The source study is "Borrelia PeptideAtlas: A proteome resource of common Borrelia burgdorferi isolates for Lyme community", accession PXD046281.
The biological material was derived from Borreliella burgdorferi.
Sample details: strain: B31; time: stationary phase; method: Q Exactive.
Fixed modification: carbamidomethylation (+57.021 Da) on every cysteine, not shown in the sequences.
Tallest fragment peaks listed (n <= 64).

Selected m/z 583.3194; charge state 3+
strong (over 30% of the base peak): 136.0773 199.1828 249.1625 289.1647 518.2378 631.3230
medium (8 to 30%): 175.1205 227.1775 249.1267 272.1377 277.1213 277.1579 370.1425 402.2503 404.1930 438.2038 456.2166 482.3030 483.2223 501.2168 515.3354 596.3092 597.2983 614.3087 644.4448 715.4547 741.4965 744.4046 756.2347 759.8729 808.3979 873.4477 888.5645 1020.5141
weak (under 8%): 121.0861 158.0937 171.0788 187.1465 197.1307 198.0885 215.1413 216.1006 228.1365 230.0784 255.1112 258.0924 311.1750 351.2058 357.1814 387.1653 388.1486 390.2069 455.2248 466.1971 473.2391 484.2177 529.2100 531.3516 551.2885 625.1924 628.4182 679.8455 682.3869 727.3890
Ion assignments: none made
Matches: none found
Measured neutral mass: 1746.936 Da